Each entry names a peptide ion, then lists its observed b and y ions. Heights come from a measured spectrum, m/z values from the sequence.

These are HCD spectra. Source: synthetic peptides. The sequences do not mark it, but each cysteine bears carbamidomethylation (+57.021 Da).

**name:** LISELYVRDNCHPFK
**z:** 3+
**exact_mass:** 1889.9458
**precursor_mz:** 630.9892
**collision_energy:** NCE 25
#Mass	norm. int. %	Annotation
147.113	3	y1
227.175	14	b2
314.207	1	b3
668.317	7	y10^2+
724.859	5	y11^2+
789.380	4	y12^2+
832.896	100	y13^2+
889.438	7	y14^2+

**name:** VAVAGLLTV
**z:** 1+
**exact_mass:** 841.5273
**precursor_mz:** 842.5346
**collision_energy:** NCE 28
#Mass	norm. int. %	Annotation
171.113	7	b2
219.134	10	y2
270.181	16	b3
332.218	7	y3
341.218	27	b4
398.240	28	b5
445.302	3	y4
502.324	5	y5
511.324	100	b6
573.361	10	y6
624.408	48	b7
672.429	5	y7
725.456	16	b8
743.466	1	y8

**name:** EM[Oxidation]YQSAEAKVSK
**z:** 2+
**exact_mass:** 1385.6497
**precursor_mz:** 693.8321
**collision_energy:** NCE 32
#Mass	norm. int. %	Annotation
147.113	15	y1
234.145	49	y2
277.085	50	b2
333.213	25	y3
410.232	2	y8^2+
440.149	13	b3
461.308	18	y4
474.261	4	y9^2+
532.345	26	y5
555.793	13	y10^2+
568.207	4	b4
629.311	5	y11^2+
661.388	24	y6
726.276	2	b6
732.425	41	y7
819.457	100	y8
855.319	3	b7
947.516	30	y9
1054.451	2	b9
1110.579	59	y10
1153.519	5	b10

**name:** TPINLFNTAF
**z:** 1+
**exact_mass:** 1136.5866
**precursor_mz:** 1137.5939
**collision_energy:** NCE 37
#Mass	norm. int. %	Annotation
166.086	4	y1
199.108	30	b2
237.123	3	y2
312.192	34	b3
426.235	100	b4
539.319	32	b5
599.282	1	y5
686.387	3	b6
800.430	1	b7

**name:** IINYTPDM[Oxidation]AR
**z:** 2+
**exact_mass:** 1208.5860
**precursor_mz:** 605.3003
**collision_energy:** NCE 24
#Mass	norm. int. %	Annotation
175.119	1	y1
227.175	36	b2
303.139	1	y5^2+
341.218	30	b3
353.663	1	y6^2+
393.191	3	y3
435.195	1	y7^2+
492.216	10	y8^2+
504.282	9	b4
508.218	1	y4
548.758	6	y9^2+
605.271	100	y5
706.319	46	y6
869.382	25	y7
983.425	68	y8
1096.509	3	y9

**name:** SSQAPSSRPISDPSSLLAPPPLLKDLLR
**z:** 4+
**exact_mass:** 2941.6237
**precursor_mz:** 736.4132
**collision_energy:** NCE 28
#Mass	norm. int. %	Annotation
175.071	4	b2
175.119	3	y1
303.130	16	b3
374.167	22	b4
387.917	1	y10^3+
401.287	3	y3
471.220	1	b5
484.319	6	y8^2+
506.265	1	b10^2+
516.314	1	y4
532.845	22	y9^2+
558.252	1	b6
577.357	2	y16^3+
581.371	100	y10^2+
607.294	1	b12^2+
616.890	18	y11^2+
644.409	2	y5
673.432	7	y12^2+
699.336	1	b14^2+
729.974	2	y13^2+
742.852	2	b15^2+
757.493	1	y6
773.490	2	y14^2+
799.394	3	b16^2+
801.385	1	b8
817.006	1	y15^2+
855.936	1	b17^2+
857.162	10	y24^3+
880.841	3	y25^3+
891.455	1	b18^2+
966.562	1	y18^2+
967.630	8	y8
1011.522	1	b10
1064.683	14	y9
1071.630	1	y20^2+
1098.554	1	b11
1161.735	41	y10
1213.581	5	b12
1232.772	7	y11
1345.857	2	y12

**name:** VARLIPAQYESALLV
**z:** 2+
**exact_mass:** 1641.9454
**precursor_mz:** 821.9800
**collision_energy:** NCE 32
#Mass	norm. int. %	Annotation
118.086	1	y1
171.113	1	b2
231.170	27	y2
327.214	4	b3
344.254	2	y3
361.240	1	b7^2+
415.292	1	y4
425.269	21	b8^2+
440.298	7	b4
506.801	35	b9^2+
553.382	100	b5
571.322	21	b10^2+
614.838	14	b11^2+
650.356	15	b12^2+
706.898	5	b13^2+
721.472	10	b7
763.440	1	b14^2+
849.531	48	b8
1012.594	10	b9
1090.578	1	y10
1141.636	9	b10
1228.668	4	b11
1299.706	35	b12
1412.790	23	b13
1525.874	1	b14

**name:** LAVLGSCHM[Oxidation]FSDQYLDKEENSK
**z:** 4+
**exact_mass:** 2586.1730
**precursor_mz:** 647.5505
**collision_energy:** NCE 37
#Mass	norm. int. %	Annotation
147.113	14	y1
185.128	100	b2
234.145	16	y2
284.197	26	b3
348.188	15	y3
367.688	9	y6^2+
397.281	1	b4
425.201	6	y7^2+
477.230	16	y4
481.743	9	y8^2+
563.275	7	y9^2+
606.273	25	y5
610.284	4	b11^2+
627.304	5	y10^2+
629.612	2	y15^3+
682.956	1	y16^3+
684.818	2	y11^2+
711.967	1	y17^3+
728.334	5	y12^2+
730.974	6	y18^3+
734.368	25	y6
747.338	6	b19^3+
768.668	2	y19^3+
785.352	3	b20^3+
801.868	5	y13^2+
814.363	2	b21^3+
849.395	37	y7
943.915	3	y15^2+
962.479	25	y8
1095.957	3	y18^2+
1120.504	1	b19^2+
1125.542	10	y9
1152.499	3	y19^2+
1237.552	3	y21^2+
1253.601	2	y10
1368.628	1	y11
1455.660	3	y12
1602.728	2	y13

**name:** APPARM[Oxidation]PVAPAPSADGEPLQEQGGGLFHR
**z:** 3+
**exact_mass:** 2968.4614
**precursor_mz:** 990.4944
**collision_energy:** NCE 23
#Mass	norm. int. %	Annotation
169.097	7	b2
175.119	12	y1
266.150	1	b3
312.178	9	y2
337.187	1	b4
418.726	2	b8^2+
454.245	7	b9^2+
459.246	9	y3
493.288	4	b5
500.752	2	y9^2+
502.771	5	b10^2+
538.289	9	b11^2+
564.781	5	y10^2+
572.330	1	y4
586.816	2	b12^2+
621.323	2	y11^2+
629.352	5	y5
630.332	3	b13^2+
640.324	5	b6
665.850	5	b14^2+
669.849	100	y12^2+
686.373	7	y6
723.364	5	b15^2+
734.371	3	y13^2+
743.395	22	y7
751.875	5	b16^2+
762.881	27	y14^2+
816.396	36	b17^2+
820.395	7	y15^2+
836.445	16	b8
855.913	4	y16^2+
864.922	3	b18^2+
871.453	18	y8
907.482	41	b9
921.464	6	b19^2+
947.956	45	y18^2+
983.474	3	y19^2+
985.494	32	b20^2+
1000.496	24	y9
1004.535	2	b10
1032.001	24	y20^2+
1050.015	7	b21^2+
1067.519	11	y21^2+
1075.572	36	b11
1114.044	4	b22^2+
1128.554	16	y10
1142.555	2	b23^2+
1165.580	4	y23^2+
1171.066	1	b24^2+
1241.639	6	y11
1256.118	3	b26^2+
1259.656	2	b13
1329.653	2	b27^2+
1330.694	3	b14
1338.691	52	y12
1398.182	3	b28^2+
1401.193	7	y27^2+
1445.721	9	b15
1467.734	2	y13
1502.742	1	b16
1524.755	8	y14
1631.785	18	b17
1639.782	6	y15
1841.921	1	b19
1894.904	4	y18
1965.941	1	y19

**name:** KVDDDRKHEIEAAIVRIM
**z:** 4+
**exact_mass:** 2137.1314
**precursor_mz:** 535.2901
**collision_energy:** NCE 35
#Mass	norm. int. %	Annotation
150.058	29	y1
228.171	3	b2
263.142	3	y2
316.202	7	y5^2+
343.198	3	b3
375.188	2	b9^3+
412.883	3	b10^3+
419.243	21	y3
427.904	1	y11^3+
429.227	1	b7^2+
455.897	5	b11^3+
458.225	12	b4
479.576	11	b12^3+
497.757	2	b8^2+
503.255	8	b13^3+
518.312	100	y4
560.979	4	y14^3+
562.278	12	b9^2+
573.251	2	b5
618.820	9	b10^2+
626.006	9	b16^3+
631.396	60	y5
670.686	3	y17^3+
683.341	9	b11^2+
702.433	37	y6
718.860	17	b12^2+
729.353	3	b6
754.379	43	b13^2+
773.470	27	y7
810.921	2	b14^2+
857.448	2	b7
902.513	12	y8
1015.597	1	y9

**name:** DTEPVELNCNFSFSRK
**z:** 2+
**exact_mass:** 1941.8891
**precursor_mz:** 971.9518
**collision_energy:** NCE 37
#Mass	norm. int. %	Annotation
147.113	3	y1
217.082	29	b2
303.214	10	y2
346.124	10	b3
390.246	18	y3
443.177	10	b4
537.314	16	y4
542.246	5	b5
580.269	4	y9^2+
624.346	37	y5
636.811	5	y10^2+
671.288	4	b6
701.333	3	y11^2+
750.867	2	y12^2+
771.415	26	y6
799.393	8	y13^2+
885.458	33	y7
1045.488	54	y8
1159.531	100	y9
1272.615	89	y10
1401.658	87	y11
1500.726	24	y12
1597.779	51	y13
1726.822	3	y14

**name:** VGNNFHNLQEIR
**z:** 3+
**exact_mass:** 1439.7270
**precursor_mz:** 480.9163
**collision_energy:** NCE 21
#Mass	norm. int. %	Annotation
157.097	8	b2
175.119	1	y1
271.140	1	b3
288.203	3	y2
329.698	1	y5^2+
335.159	1	b6^2+
385.183	1	b4
386.719	1	y6^2+
392.180	1	b7^2+
417.246	4	y3
448.722	2	b8^2+
455.249	3	y7^2+
512.752	1	b9^2+
528.783	6	y8^2+
545.304	5	y4
577.273	2	b10^2+
585.804	7	y9^2+
633.815	1	b11^2+
642.826	32	y10^2+
658.388	2	y5
669.310	1	b6
671.337	100	y11^2+
772.431	3	y6
783.353	1	b7
896.437	1	b8
909.490	1	y7